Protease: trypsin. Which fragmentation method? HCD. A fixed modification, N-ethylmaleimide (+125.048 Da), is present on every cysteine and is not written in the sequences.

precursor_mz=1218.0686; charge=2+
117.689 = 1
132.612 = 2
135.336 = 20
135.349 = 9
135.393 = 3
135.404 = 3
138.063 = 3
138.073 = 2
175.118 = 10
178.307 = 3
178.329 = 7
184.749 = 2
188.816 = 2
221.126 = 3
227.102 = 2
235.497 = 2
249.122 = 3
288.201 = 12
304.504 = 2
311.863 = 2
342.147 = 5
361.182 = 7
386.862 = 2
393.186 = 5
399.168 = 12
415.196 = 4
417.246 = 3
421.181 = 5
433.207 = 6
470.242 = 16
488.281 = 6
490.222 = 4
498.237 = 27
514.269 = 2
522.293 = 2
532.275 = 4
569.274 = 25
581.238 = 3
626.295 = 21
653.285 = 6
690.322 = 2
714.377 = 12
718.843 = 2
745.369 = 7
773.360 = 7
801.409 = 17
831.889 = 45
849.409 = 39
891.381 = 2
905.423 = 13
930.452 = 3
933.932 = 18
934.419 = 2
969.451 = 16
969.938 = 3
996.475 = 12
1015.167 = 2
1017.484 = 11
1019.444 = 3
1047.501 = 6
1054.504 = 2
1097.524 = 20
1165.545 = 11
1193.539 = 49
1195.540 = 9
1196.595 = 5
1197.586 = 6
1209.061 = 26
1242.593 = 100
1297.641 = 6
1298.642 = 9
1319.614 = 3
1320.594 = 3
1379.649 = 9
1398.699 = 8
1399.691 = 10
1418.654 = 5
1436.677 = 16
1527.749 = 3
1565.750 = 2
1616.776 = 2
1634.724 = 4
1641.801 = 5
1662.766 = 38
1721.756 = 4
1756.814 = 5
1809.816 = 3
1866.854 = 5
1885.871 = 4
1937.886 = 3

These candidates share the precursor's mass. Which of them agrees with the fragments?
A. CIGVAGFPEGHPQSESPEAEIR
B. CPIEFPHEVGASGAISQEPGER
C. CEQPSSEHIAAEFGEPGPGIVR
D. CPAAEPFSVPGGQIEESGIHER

CIGVAGFPEGHPQSESPEAEIR, listed as A.

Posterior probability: 0.99
What each peak is: y1 at 175.118 | y2 at 288.201 | y3 at 417.246 | y4 at 488.281 | y6 at 714.377 | y7 at 801.409 | y8 at 930.452 | y9 at 1017.484 | y11 at 1242.593 | y12 at 1379.649 | y12²⁺ at 690.322 | y13 at 1436.677 | y13²⁺ at 718.843 | y15 at 1662.766 | y15²⁺ at 831.889 | y16²⁺ at 905.423 | y17 at 1866.854 | y17²⁺ at 933.932 | y18 at 1937.886 | y18²⁺ at 969.451 | y20²⁺ at 1047.501 | b2 at 342.147 | b3 at 399.168 | b4 at 498.237 | b5 at 569.274 | b6 at 626.295 | b7 at 773.360 | b11 at 1193.539 | b13 at 1418.654 | b15 at 1634.724 | b16 at 1721.756 | a4 at 470.242 | a7 at 745.369 | a11 at 1165.545 | prec-H2O²⁺ at 1209.061 | internal-PE at 227.102 | internal-PEGH at 421.181